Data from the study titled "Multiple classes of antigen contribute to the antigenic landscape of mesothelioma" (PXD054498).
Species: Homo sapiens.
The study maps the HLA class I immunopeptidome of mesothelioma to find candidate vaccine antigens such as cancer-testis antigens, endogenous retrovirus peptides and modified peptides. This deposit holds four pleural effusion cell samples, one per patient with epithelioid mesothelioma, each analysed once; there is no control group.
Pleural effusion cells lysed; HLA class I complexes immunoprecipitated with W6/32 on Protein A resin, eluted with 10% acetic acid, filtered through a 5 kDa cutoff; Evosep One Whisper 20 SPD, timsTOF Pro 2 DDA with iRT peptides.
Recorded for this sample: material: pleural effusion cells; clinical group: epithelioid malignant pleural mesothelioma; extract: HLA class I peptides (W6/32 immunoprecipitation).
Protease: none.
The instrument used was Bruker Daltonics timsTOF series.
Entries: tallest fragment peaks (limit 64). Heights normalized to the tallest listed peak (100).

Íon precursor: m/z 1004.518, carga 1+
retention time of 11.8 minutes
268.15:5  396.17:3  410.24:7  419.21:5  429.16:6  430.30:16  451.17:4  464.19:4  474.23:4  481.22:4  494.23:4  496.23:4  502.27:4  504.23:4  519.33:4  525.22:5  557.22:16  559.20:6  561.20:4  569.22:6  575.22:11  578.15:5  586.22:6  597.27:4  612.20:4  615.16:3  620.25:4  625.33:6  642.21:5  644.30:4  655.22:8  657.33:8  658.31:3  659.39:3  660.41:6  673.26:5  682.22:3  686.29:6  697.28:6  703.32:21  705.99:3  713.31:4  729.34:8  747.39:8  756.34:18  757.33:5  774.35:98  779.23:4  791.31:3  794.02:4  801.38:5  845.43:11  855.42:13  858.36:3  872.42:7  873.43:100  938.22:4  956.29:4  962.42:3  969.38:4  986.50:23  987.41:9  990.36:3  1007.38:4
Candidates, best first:
1. SEETQKAVL - 99%
Share of listed intensity explained: 59%
Backbone bonds with an ion: 5 of 8
Protein match: ERO1-like protein alpha (ERO1A, Q96HE7)
Residues: 145-153
Protein's organism: Homo sapiens
Ions assigned:
  873.43 b8
  774.35 b7
  986.50 precursor-H2O
  703.32 b6
  756.34 b7-H2O
  430.30 y4
  557.22 b5-H2O
  855.42 b8-H2O
  845.43 a8
  575.22 b5
  686.29 b6-NH3
  429.16 b4-H2O
  757.33 b7-NH3
  659.39 y6